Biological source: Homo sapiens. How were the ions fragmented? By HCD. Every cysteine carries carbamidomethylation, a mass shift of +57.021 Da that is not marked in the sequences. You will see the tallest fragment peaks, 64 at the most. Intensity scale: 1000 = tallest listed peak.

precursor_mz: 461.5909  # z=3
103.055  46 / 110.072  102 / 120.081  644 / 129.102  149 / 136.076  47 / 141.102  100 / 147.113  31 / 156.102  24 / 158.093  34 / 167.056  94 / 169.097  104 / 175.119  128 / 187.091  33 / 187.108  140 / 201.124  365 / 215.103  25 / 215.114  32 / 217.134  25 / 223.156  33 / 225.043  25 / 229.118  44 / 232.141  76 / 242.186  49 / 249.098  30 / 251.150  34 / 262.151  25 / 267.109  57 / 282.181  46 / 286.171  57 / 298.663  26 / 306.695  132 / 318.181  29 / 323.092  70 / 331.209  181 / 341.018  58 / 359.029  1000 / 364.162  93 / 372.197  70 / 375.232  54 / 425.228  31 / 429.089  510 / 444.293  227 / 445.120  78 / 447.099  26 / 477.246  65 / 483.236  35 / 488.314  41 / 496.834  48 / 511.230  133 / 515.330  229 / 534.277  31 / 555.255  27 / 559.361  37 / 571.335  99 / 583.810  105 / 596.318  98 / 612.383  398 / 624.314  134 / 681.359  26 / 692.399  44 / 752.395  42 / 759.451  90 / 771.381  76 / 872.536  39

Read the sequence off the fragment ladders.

Precursor at m/z 461.5909 and 3+, hence neutral mass 1381.751 Da.

y ions, from the C-terminus, starting at water plus a proton (19.018):
y1 175.119: +156.101 = R
y2 232.141: +57.022 = G
y3 331.209: +99.068 = V
y4 444.293: +113.084 = L/I
y5 515.330: +71.037 = A
y6 612.383: +97.053 = P
y7 759.451: +147.068 = F
y8 872.536: +113.085 = L/I
Interval from the last y ion to the full peptide (MH+): 510.22 = a gap (residues unknown)

Take a proton (1.007) as the start and read the b series from the N-terminus:
b 511.230: +510.223 = a gap (residues unknown)
b 624.314: +113.084 = L/I
b 771.381: +147.067 = F

What the steps support is <510.223>LFPALVGR; they leave the rest open. Read L as L or I.

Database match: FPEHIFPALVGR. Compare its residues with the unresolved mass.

The gap of 510.223 is FPEH, calculated 510.223.
Its calculated mass is 1381.751 Da, and the precursor gives 1381.751.

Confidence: 99%
Peak annotations: 120.081 imm. F | 612.383 y6 | 515.330 y5 | 444.293 y4 | 331.209 y3 | 624.314 b5 | 511.230 b4 | 306.695 y6²⁺ | 175.119 y1 | 110.072 imm. H | 596.318 a5 | 364.162 int PEH | 759.451 y7 | 232.141 y2 | 771.381 b6 | 477.246 int PEHI | 282.181 int PAL | 872.536 y8 | 483.236 a4 | 158.093 y1-NH3 | 215.114 y2-NH3 | 217.134 a2